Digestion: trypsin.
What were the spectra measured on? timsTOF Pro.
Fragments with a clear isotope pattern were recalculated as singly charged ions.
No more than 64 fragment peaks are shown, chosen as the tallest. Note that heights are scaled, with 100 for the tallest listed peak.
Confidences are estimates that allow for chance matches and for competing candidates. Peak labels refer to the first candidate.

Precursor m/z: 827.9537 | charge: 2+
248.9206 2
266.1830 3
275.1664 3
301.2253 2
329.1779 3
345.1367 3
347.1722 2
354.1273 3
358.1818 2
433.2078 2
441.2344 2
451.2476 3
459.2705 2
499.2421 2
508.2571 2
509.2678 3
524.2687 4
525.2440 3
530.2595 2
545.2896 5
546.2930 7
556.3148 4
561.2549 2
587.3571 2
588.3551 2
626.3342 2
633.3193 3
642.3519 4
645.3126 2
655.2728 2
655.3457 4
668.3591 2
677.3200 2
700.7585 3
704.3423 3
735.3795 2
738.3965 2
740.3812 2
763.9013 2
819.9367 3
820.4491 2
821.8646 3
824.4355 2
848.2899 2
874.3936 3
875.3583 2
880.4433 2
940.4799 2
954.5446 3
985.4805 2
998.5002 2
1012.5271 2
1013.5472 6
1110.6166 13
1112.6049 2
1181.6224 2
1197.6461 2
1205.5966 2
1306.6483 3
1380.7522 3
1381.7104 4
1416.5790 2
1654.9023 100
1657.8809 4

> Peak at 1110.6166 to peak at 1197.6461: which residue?
A residue mass of 87.0320, that of serine (S), matches the observed gap of 87.0295.

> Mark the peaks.
| m/z | ion |
|---|---|
| 275.1664 | y2 +QK |
| 587.3571 | y5 +QLA |
| 1013.5472 | y9 |
| 1110.6166 | y10 +P |
| 1197.6461 | y11 +S |
| 763.9013 | y14^2 +LES |
| 545.2896 | b5 |
| 642.3519 | b6 +P |
| 655.3457 | b12^2 |
| 1380.7522 | b13 +A |
| 329.1779 | y3-NH3 |
| 441.2344 | b4-NH3 |
| 1654.9023 | p |

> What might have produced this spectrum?
KLESSPPLTDQLAQK
Estimated confidence: 99%

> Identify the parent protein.
Fibrous sheath-interacting protein 2 (Fsip2, A2ARZ3), residues 3673 to 3687.

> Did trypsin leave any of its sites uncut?
1: after K1.

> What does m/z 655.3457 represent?
m/z 655.3457 represents b12^2, namely the first 12 residues (KLESSPPLTDQL), charge 2+.